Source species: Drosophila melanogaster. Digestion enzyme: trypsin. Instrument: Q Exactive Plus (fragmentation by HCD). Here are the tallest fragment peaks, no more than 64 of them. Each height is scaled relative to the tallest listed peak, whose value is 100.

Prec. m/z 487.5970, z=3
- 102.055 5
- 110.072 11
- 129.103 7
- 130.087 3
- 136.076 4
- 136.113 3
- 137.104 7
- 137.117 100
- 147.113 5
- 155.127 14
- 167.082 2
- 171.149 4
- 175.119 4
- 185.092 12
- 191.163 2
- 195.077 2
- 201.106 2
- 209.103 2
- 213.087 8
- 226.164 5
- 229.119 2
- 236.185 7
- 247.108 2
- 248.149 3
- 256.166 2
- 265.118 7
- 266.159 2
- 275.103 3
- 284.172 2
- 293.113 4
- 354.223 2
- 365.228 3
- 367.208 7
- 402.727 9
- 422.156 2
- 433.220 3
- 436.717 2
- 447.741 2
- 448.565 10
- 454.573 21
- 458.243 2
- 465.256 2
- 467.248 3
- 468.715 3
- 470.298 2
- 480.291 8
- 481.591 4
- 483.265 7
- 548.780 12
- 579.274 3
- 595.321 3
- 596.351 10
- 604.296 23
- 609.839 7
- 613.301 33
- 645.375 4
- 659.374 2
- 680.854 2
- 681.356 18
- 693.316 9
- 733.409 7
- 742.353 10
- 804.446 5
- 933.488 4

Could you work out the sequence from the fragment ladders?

In neutral form, the 3+ precursor at m/z 487.5970 has a mass of 1459.769 Da.

y-ion ladder, read starting at the C-terminus, from H2O plus a proton (19.018):
y1 155.127: +136.109 = K(+8.01)
y2 226.164: +71.037 = A
y3 354.223: +128.059 = Q
y4 483.265: +129.042 = E
y5 596.351: +113.086 = L/I
y6 733.409: +137.058 = H
y7 804.446: +71.037 = A
y8 933.488: +129.042 = E
From the final y ion to the full peptide (MH+): 527.29 = a gap (residues unknown)

Start at 1.007 (a proton) and follow the b series from the N-terminus:
b? 236.185: +235.178 = a gap (residues unknown)
b? 365.228: +129.043 = E

Between the cleavages of b 365.228 and y 933.488, by the precursor mass: 163.07 = Y

These singly charged ions give only part of the sequence: <gap 235.178>EYEAHLEQAK(+8). Mass does not tell L from I, so L stands for either.

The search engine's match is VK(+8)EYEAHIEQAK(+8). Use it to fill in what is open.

235.178 Da is VK(+8), whose residues add up to 235.178.
The whole peptide comes to 1459.764 Da, against 1459.769 measured.

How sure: 0.99
Interpreted peaks:
y1+ 155.127
y2+ 226.164
y3+ 354.223
y4+ 483.265
y5+ 596.351
y6+ 733.409
y6++ 367.208
y7+ 804.446
y7++ 402.727
y8+ 933.488
y8++ 467.248
y9++ 548.780
y10++ 613.301
y11++ 681.356
y11+++ 454.573
b2+ 236.185
b3+ 365.228
b7++ 433.220
y1-H2O+ 137.117
y4-H2O+ 465.256
y8-H2O++ 458.243
y10-H2O++ 604.296
precursor-H2O+++ 481.591
AH internal 209.103
K(+8)E-H2O internal 248.149
EY-CO internal 265.118
K(+8)E internal 266.159
EY-H2O internal 275.103
EY internal 293.113
EYE internal 422.156
imm(E) 102.055
imm(H) 110.072
imm(Y) 136.076